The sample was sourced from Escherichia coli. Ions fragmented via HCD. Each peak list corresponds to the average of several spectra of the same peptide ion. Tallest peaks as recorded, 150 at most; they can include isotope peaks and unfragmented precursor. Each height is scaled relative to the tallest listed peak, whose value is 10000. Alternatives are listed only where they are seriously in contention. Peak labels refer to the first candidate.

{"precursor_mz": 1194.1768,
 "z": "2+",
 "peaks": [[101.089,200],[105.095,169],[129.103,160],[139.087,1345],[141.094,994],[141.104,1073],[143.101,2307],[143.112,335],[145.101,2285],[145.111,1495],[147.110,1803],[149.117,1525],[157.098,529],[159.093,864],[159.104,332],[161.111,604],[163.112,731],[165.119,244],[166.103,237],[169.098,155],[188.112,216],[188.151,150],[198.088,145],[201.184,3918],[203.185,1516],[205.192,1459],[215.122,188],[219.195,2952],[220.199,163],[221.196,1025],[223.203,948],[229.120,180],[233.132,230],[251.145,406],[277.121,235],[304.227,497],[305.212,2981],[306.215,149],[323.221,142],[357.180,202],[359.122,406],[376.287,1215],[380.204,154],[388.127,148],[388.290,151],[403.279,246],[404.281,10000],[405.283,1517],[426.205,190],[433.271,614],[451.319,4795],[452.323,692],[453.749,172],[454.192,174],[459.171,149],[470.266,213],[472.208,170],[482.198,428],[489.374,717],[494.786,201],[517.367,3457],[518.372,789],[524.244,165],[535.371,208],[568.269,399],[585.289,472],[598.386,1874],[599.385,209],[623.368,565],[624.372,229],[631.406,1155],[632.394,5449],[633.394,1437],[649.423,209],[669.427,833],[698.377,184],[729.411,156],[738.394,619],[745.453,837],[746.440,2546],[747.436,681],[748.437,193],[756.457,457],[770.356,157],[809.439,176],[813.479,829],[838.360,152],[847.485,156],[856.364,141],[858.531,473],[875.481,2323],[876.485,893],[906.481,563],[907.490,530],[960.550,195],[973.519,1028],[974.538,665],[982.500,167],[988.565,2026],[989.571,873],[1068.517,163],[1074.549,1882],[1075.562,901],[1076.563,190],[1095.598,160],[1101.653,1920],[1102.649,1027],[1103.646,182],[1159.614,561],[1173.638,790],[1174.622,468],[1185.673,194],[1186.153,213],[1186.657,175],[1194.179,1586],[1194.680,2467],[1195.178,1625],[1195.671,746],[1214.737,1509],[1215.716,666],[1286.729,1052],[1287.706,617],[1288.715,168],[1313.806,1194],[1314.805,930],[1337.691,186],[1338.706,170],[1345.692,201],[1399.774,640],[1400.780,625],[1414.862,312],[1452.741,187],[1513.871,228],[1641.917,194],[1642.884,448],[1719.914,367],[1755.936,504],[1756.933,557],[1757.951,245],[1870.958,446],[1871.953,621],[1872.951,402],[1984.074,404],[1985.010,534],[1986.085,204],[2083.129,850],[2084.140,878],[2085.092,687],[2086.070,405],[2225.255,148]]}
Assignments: 451.32 y1 +K(+304.21) | 598.39 y2 +F | 669.43 y3 +A | 756.46 y4 +S | 813.48 y5 +G | 973.52 y6 +C(+57.02) | 1074.55 y7 +T | 1173.64 y8 +V | 1286.73 y9 +L | 1399.77 y10 +I | 1641.92 y12 +EI | 1755.94 y13 +N | 1870.96 y14 +N(+0.98) | 1984.07 y15 +L | 404.28 b1 +(+304.21)-V | 517.37 b2 +L | 632.39 b3 +N(+0.98) | 746.44 b4 +N | 875.48 b5 +E | 988.57 b6 +I | 1101.65 b7 +I | 1214.74 b8 +L | 1313.81 b9 +V | 1414.86 b10 +T | 729.41 b4-NH3 | 376.29 a1 | 489.37 a2 | 847.49 a5 | 1185.67 parent-NH3++ | 1194.18 parent++ | 229.12 internal LN(+0.98) | 357.18 internal NEI | 359.12 internal N(+0.98)NE | 470.27 internal NEII | 472.21 internal LN(+0.98)NE | 305.21 cleaved tag | 306.22 cleaved tag isotope | 405.28 b1 isotope | 452.32 y1 isotope | 518.37 b2 isotope | 599.39 y2 isotope | 633.39 b3 isotope | 747.44 b4 isotope | 748.44 b4 2nd isotope | 876.49 b5 isotope | 974.54 y6 isotope | 989.57 b6 isotope | 1075.56 y7 isotope | 1076.56 y7 2nd isotope | 1102.65 b7 isotope | 1103.65 b7 2nd isotope | 1174.62 y8 isotope | 1194.68 parent++ isotope | 1195.18 parent++ 2nd isotope | 1195.67 parent++ 3rd isotope | 1314.81 b9 isotope | 1400.78 y10 isotope | 1756.93 y13 isotope | 1757.95 y13 2nd isotope | 1871.95 y14 isotope | 1872.95 y14 2nd isotope
Proposed sequence: (+304.21)-VLN(+0.98)NEIILVTC(+57.02)GSAFK(+304.21) - probable, 90% / (+304.21)-VLNN(+0.98)EIILVTC(+57.02)GSAFK(+304.21) - outside chance, 10%
Modifications: an iTRAQ 8-plex tag on the N-terminus, deamidation on N3, carbamidomethylation on C11 and an iTRAQ 8-plex tag on K16
Calculated monoisotopic mass: 2386.3391 Da
Bond coverage: 15 of 15
Organism: Escherichia coli